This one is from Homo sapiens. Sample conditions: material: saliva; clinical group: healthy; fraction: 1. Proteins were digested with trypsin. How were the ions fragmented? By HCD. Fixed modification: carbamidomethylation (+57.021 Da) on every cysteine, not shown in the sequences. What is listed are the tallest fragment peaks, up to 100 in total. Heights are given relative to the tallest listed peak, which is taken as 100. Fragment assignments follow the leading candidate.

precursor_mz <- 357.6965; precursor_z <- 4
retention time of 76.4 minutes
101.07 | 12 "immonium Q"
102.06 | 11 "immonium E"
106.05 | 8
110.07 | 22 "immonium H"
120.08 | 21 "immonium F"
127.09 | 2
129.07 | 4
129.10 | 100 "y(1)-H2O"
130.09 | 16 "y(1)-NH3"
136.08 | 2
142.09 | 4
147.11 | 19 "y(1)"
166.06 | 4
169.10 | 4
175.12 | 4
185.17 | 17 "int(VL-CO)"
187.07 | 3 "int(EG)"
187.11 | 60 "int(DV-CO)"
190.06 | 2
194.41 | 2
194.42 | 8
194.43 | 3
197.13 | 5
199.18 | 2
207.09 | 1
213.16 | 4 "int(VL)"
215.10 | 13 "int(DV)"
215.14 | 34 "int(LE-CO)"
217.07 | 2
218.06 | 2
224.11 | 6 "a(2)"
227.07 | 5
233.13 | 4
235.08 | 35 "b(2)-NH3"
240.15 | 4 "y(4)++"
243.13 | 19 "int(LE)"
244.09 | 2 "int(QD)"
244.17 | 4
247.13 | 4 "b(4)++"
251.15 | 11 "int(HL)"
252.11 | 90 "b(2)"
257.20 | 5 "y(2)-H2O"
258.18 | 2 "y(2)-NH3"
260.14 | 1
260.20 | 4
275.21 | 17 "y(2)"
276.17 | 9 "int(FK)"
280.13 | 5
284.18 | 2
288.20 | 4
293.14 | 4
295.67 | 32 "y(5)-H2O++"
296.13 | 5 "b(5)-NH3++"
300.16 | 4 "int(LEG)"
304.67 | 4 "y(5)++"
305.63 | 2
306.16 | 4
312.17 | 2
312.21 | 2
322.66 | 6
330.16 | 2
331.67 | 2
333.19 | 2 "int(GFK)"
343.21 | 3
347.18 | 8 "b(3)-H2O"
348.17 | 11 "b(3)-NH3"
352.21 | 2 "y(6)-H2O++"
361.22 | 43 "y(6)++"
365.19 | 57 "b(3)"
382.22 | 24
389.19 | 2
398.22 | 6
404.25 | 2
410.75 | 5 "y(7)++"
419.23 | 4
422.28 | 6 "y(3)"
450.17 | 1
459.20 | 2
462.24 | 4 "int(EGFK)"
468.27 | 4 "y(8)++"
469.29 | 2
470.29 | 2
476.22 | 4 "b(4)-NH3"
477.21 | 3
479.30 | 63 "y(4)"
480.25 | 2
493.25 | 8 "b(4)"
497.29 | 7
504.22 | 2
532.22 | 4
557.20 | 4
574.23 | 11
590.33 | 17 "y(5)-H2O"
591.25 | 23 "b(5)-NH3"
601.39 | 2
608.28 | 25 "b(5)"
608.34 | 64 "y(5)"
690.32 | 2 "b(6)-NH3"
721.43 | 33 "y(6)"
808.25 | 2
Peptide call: NHLQDVLEGFKK
Match confidence: confident, 99%
Modified residues: none; Calculated monoisotopic mass: 1426.7569 Da; Organism: Homo sapiens; Observed mass: 1426.757 Da; Residues whose order the peaks leave open: N1-H2